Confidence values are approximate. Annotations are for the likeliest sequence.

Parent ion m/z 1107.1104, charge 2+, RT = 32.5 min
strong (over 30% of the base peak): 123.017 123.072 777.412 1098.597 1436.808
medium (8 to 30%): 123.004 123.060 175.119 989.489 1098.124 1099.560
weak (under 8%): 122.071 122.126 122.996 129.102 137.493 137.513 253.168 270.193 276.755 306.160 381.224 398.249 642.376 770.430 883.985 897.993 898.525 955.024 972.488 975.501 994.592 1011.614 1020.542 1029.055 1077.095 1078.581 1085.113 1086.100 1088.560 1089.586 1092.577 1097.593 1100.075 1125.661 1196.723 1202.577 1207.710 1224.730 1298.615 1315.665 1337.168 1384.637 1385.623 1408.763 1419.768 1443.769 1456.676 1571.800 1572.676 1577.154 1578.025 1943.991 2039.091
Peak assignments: y1 +R 175.119, y2 +M 306.160, y7 777.412, y9 +PD 989.489, y10 +V 1088.560, y12 +LN 1315.665, y13 +K 1443.769, y17 1943.991, b2 +LR 270.193, b3 +Q 398.249, b5 +IM 642.376, b6 +Q 770.430, b7 +K 898.525, b8 +L 1011.614, b9 +N 1125.661, b10 +V 1224.730, b12 +PD 1436.808, b16 2+ 897.993, b18 +IM 2039.091, b2-NH3 253.168, b3-NH3 381.224, b8-NH3 994.592, b10-NH3 1207.710, b12-NH3 1419.768, a10 1196.723, precursor-H2O 2+ 1098.124, precursor-NH3 2+ 1098.597
Top hit: LRQIMQKLNVPDGMGIIMR, near certain, 99%
Modified residues: none | Elemental formula: C95H169N29O25S3 | Precursor mass error: +2.5 ppm | Matched intensity: 61% | Bonds covered: 12 of 18 | Protein match: Ribonuclease G (Amuc_0541, B2UP09) | Residues: 165-183 | Species: Akkermansia muciniphila

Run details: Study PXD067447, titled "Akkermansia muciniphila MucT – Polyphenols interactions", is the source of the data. Sample: Akkermansia muciniphila ATCC BAA-835. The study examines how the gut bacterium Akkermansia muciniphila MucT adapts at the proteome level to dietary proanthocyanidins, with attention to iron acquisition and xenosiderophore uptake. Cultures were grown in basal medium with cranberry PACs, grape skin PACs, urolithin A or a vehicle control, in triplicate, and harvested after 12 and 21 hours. Sample details: strain: MucT (ATCC BAA-835); material: cells; medium: basal medium; treatment: vehicle control; time: 12 h. The peptides result from digestion with trypsin. Instrument: Orbitrap Exploris 480, HCD.